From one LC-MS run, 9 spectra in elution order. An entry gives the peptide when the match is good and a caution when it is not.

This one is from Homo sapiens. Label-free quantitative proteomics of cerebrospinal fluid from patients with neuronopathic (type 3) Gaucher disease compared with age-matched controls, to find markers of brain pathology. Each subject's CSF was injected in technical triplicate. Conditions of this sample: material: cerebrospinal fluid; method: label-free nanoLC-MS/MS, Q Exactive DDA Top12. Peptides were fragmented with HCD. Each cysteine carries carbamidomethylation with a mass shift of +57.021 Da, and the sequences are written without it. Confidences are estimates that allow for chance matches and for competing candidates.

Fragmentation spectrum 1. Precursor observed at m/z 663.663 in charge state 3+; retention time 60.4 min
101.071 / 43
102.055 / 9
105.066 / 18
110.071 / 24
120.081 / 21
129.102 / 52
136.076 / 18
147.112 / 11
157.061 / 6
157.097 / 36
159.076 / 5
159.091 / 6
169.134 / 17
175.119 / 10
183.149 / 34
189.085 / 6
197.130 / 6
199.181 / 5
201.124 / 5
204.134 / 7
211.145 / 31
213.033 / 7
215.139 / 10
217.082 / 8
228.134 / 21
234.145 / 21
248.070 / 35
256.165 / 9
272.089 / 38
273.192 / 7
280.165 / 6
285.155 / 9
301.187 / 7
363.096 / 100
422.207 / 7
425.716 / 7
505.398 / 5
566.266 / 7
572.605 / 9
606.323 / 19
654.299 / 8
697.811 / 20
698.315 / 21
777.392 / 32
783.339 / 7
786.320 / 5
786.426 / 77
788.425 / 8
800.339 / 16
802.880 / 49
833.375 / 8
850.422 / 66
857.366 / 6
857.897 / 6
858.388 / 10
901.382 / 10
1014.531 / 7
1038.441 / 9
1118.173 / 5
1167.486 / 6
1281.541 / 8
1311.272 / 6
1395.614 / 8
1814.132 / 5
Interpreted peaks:
147.11	y_1
234.15	y_2
422.21	y_4
800.34	y_7
901.38	y_8
1038.44	y_9
1167.49	y_10
1281.54	y_11
697.81	y_12^2
802.88	y_14^2
157.10	b_2
256.17	b_3
857.90	y_15-H2O^2
858.39	y_15-NH3^2
129.10	a_2
285.16	int GVQ
101.07	imm Q
102.06	imm E
110.07	imm H
120.08	imm F
698.32	y_12^2+i
Match: VGVQPILNEHTFCAGMSK picked at isotope +1
Assignment confidence: 0.90
Modifications: only the fixed ones
Formula: C86H138N24O26S2
Monoisotopic mass: 1986.9656 Da
Measured neutral mass: 1987.967 Da (M+1 peak)

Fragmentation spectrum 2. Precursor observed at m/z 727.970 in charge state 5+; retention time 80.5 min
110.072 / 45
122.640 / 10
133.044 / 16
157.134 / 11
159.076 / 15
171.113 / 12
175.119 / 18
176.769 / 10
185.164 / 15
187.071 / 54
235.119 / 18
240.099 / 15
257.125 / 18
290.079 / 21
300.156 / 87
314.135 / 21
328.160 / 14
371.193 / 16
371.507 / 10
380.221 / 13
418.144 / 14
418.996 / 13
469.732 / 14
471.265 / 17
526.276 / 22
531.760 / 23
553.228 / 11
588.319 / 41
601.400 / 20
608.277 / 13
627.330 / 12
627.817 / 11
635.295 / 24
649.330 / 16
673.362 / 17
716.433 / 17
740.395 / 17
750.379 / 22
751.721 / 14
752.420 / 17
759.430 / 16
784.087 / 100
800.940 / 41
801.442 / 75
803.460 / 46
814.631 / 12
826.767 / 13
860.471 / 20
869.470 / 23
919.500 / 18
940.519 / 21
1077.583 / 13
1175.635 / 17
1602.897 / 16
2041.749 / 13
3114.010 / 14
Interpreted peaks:
175.12	y_1
601.40	y_5
716.43	y_6
803.46	y_7
940.52	y_8
752.42	y_13^2
800.94	y_14^2
869.47	y_15^2
1175.64	y_21^2
784.09	y_21^3
826.77	y_23^3
187.07	b_2
300.16	b_3
371.19	b_4
740.40	b_7
860.47	y_15-H2O^2
159.08	a_2
235.12	int HP
257.13	int QQ
290.08	int CE
314.14	int PTD
328.16	int AQQ
110.07	imm H
133.04	imm C(cam)
801.44	y_14^2+i
Match: DALAQQLCEQ(+0.98)GAPTDVTVHPHLAEIHSDSIILR
Assignment confidence: 0.50
Alternative assignments: DALAQQLCEQGAPTDVTVHPHLAEIHSDSIILR picked at isotope +1 (0.25); DALAQQ(+0.98)LCEQGAPTDVTVHPHLAEIHSDSIILR (0.05); other (0.20)
Measured neutral mass: 3634.814 Da

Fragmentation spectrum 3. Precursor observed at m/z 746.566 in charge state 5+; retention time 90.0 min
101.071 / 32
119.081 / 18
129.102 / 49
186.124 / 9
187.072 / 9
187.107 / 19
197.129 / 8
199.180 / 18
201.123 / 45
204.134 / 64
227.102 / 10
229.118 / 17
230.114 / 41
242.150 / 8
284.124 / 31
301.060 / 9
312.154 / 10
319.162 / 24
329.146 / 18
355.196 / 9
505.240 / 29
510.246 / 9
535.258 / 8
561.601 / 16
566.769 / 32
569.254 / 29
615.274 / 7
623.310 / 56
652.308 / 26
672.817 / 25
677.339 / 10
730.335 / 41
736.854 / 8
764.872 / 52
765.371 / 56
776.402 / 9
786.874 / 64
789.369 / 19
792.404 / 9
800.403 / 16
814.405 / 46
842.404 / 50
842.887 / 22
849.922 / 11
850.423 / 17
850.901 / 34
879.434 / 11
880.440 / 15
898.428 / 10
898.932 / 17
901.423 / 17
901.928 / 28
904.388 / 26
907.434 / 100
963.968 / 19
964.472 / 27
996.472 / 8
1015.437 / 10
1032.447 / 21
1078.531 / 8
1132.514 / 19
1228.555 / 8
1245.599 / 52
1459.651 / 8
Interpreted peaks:
204.13	y_2
319.16	y_3
505.24	y_4
652.31	y_5
789.37	y_6
904.39	y_7
1032.45	y_8
672.82	y_11^2
1459.65	y_12
730.34	y_12^2
786.87	y_13^2
850.90	y_14^2
901.42	y_15^2
1132.51	b_9
566.77	b_9^2
1245.60	b_10
623.31	b_10^2
764.87	b_13^2
510.25	b_13^3
814.41	b_14^2
849.92	b_15^2
907.43	b_16^2
963.97	b_17^2
1078.53	b_19^2
129.10	y_1-H2O
186.12	y_2-H2O
187.11	y_2-NH3
1015.44	y_8-NH3
1228.56	y_10-NH3
842.40	y_14-NH3^2
898.43	b_16-H2O^2
898.93	b_16-NH3^2
199.18	a_2
187.07	int EG
201.12	int DL-CO
227.10	int PE
229.12	int DL
230.11	int TQ
242.15	int QI
284.12	int PEG
329.15	int DVN
569.25	int PEGVAD
101.07	imm Q
765.37	b_13^2+i
850.42	b_15^2+i
901.93	y_15^2+i
964.47	b_17^2+i
Match: ILKDHNCHNLPEGVADLTQIDVNVQDHFWDGK picked at isotope +1
Assignment confidence: 0.90
Modifications: only the fixed ones
Formula: C163H247N47O52S
Monoisotopic mass: 3726.7849 Da
Measured neutral mass: 3727.794 Da (M+1 peak)

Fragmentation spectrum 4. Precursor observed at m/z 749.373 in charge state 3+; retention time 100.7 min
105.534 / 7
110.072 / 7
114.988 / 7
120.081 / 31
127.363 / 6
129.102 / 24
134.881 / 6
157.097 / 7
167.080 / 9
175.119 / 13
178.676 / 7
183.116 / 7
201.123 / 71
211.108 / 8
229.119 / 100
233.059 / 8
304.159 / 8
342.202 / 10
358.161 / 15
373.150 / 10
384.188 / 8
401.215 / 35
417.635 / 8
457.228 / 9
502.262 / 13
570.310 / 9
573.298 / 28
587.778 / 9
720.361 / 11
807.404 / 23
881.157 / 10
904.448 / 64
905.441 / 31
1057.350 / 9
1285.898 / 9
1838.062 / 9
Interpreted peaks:
175.12	y_1
304.16	y_2
401.22	y_3
502.26	y_4
573.30	y_5
720.36	y_6
807.40	y_7
904.45	y_8
229.12	b_2
457.23	b_4
570.31	b_5
384.19	y_3-NH3
211.11	b_2-H2O
201.12	a_2
342.20	int VEI
358.16	int EVE
120.08	imm F
Match: VEVEILDLNDNSPSFATPER picked at isotope +1
Assignment confidence: 0.90
Modifications: none
Formula: C97H153N25O36
Monoisotopic mass: 2244.0910 Da
Measured neutral mass: 2245.097 Da (M+1 peak)

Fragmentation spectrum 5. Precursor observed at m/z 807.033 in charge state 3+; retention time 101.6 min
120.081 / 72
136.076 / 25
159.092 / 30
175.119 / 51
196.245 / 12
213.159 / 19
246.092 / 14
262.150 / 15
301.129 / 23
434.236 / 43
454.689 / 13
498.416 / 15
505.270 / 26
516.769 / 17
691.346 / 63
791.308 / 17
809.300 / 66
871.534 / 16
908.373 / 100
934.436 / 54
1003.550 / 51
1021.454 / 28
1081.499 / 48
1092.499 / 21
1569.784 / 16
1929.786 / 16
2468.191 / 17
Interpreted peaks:
175.12	y_1
262.15	y_2
434.24	y_4
505.27	y_5
691.35	y_6
934.44	y_8
1081.50	y_9
301.13	b_2
809.30	b_6
908.37	b_7
454.69	b_7^2
1021.45	b_8
1092.50	b_9
791.31	b_6-H2O
213.16	int VL
120.08	imm F
136.08	imm Y
159.09	imm W
Match: HYYESEVLAMNFQDWATASR picked at isotope +1
Assignment confidence: 0.90
Modifications: none
Formula: C108H152N28O34S
Monoisotopic mass: 2417.0746 Da
Measured neutral mass: 2418.077 Da (M+1 peak)

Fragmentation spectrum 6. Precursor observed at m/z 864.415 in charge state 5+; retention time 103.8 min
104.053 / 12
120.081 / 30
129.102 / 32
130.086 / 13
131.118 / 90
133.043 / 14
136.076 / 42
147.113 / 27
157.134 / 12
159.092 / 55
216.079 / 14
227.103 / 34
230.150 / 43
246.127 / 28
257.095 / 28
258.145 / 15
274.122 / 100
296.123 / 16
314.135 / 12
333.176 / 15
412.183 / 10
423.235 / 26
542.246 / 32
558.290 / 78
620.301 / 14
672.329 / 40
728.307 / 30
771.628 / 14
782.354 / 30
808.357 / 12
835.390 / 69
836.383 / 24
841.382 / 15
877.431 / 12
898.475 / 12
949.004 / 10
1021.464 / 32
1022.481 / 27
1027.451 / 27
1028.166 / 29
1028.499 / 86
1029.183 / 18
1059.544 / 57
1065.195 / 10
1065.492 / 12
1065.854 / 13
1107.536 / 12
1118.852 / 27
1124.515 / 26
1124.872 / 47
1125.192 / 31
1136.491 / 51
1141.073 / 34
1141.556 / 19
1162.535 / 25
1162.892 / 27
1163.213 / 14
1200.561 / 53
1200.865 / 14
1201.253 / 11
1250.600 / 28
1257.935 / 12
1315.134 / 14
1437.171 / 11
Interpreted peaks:
147.11	y_1
898.48	y_16^2
949.00	y_17^2
1250.60	y_22^2
1315.13	y_23^2
1028.17	y_27^3
1124.52	y_29^3
274.12	b_2
129.10	y_1-H2O
130.09	y_1-NH3
836.38	b_15-NH3^2
246.13	a_2
258.15	int SGL
104.05	imm M
120.08	imm F
133.04	imm C(cam)
136.08	imm Y
1028.50	y_27^3+i
Match: LCMGSGLNLCEPNNKEGYYGYTGAFRCLVEKGDVAFVK picked at isotope +1
Assignment confidence: 0.55
Alternative assignments: other (0.45)
Measured neutral mass: 4317.039 Da (M+1 peak)

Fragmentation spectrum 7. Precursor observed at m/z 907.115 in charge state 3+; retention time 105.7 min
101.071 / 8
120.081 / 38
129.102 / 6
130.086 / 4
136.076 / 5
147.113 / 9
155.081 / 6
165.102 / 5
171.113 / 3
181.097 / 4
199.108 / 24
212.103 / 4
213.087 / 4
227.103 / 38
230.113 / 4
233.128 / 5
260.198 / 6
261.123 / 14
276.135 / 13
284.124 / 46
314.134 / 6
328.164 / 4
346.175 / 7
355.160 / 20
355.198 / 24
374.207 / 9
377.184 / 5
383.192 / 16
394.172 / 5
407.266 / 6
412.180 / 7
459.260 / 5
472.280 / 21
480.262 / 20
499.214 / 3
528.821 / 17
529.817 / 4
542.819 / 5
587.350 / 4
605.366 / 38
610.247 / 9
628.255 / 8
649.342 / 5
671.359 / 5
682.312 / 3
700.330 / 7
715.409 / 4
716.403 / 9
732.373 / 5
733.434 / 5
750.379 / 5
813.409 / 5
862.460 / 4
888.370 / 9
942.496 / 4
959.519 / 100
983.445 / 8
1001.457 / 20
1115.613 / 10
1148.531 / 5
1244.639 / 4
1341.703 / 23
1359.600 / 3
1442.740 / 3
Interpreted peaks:
147.11	y_1
260.20	y_2
407.27	y_3
605.37	y_5
733.43	y_6
862.46	y_7
959.52	y_8
480.26	y_8^2
1115.61	y_10
1244.64	y_11
1341.70	y_12
671.36	y_12^2
1442.74	y_13
412.18	b_5
499.21	b_6
628.26	b_7
888.37	b_9
1001.46	b_10
1148.53	b_11
129.10	y_1-H2O
130.09	y_1-NH3
587.35	y_5-H2O
715.41	y_6-H2O
716.40	y_6-NH3
942.50	y_8-NH3
394.17	b_5-H2O
610.25	b_7-H2O
983.45	b_10-H2O
1359.60	b_13-H2O
101.07	a_2
155.08	int GP
171.11	int TP-CO
181.10	int TP-H2O
199.11	int TP
212.10	int QT-H2O
227.10	int PE
230.11	int QT
233.13	int PY-CO
261.12	int PY
276.14	int FQ
284.12	int GPE
314.13	int PES
328.16	int PTF-H2O
346.18	int PTF
355.16	int PEQ
374.21	int PYI
377.18	int FQT
383.19	int PEGV
459.26	int PTFL
700.33	int PEQPTF
750.38	int PYIFQT
120.08	imm F
136.08	imm Y
Match: GAGPESEPYIFQTPEGVPEQPTFLK picked at isotope +1
Assignment confidence: 0.90
Modifications: none
Formula: C125H184N28O40
Monoisotopic mass: 2717.3225 Da
Measured neutral mass: 2718.323 Da (M+1 peak)

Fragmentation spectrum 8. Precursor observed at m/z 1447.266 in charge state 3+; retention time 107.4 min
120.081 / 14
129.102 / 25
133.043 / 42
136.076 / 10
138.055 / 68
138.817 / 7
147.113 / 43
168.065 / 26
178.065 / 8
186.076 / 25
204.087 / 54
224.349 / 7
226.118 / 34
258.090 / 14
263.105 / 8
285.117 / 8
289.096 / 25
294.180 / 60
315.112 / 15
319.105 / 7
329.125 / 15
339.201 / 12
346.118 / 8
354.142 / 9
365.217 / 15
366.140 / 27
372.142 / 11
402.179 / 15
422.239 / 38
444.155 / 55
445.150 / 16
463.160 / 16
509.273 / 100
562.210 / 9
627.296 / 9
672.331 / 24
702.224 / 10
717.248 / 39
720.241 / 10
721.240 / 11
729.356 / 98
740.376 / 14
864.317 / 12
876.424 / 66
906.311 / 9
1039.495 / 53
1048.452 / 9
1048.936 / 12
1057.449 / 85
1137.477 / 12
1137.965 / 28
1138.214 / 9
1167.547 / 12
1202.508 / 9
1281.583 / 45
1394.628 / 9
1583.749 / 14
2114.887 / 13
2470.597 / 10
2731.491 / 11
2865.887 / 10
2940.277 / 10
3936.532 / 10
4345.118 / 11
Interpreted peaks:
147.11	y_1
294.18	y_2
365.22	y_3
422.24	y_4
509.27	y_5
672.33	y_6
729.36	y_7
876.42	y_8
1039.50	y_9
1167.55	y_10
1281.58	y_11
1057.45	y_19^2
1137.48	y_20^2
1394.63	y_24^2
463.16	b_5
720.24	b_7
906.31	b_9
129.10	y_1-H2O
1048.45	y_19-H2O^2
1048.94	y_19-NH3^2
445.15	b_5-H2O
702.22	b_7-H2O
226.12	int PQ
258.09	int PC
289.10	int CQ
315.11	int CPG
319.11	int SCA
329.13	int CAP
339.20	int PQL
402.18	int QLC
444.16	int PCAD
562.21	int CQLC
627.30	int PQLCQ
740.38	int PQLCQL
120.08	imm F
133.04	imm C(cam)
136.08	imm Y
721.24	b_7+i
Match: SGSCAPCADGTDFPQLCQLCPGCGCSTLNQYFGYSGAFK picked at isotope +1
Assignment confidence: 0.90
Modifications: only the fixed ones
Formula: C182H268N50O62S6
Monoisotopic mass: 4337.7679 Da
Measured neutral mass: 4338.776 Da (M+1 peak)

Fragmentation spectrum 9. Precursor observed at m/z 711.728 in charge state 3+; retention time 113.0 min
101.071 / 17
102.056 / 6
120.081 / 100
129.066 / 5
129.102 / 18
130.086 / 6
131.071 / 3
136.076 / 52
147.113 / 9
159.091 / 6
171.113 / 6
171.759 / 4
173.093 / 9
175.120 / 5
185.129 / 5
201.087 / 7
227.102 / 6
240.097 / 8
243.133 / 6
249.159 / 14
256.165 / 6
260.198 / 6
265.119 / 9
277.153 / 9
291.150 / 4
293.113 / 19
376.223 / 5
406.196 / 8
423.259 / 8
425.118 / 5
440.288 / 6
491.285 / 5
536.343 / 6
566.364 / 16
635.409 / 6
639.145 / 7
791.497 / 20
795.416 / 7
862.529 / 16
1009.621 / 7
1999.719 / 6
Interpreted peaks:
147.11	y_1
260.20	y_2
423.26	y_3
536.34	y_4
635.41	y_5
791.50	y_7
862.53	y_8
1009.62	y_9
293.11	b_2
406.20	b_3
795.42	b_6
129.10	y_1-H2O
130.09	y_1-NH3
265.12	a_2
129.07	int AG
173.09	int AE-CO
185.13	int LA
201.09	int AE
243.13	int EL
249.16	int LY-CO
256.17	int GVV
277.15	int LY
376.22	int VLY
101.07	imm Q
102.06	imm E
120.08	imm F
136.08	imm Y
Match: YELLYLAEQFAGVVLYLK picked at isotope +1
Assignment confidence: 0.90
Modifications: none
Formula: C105H158N20O27
Monoisotopic mass: 2131.1605 Da
Measured neutral mass: 2132.162 Da (M+1 peak)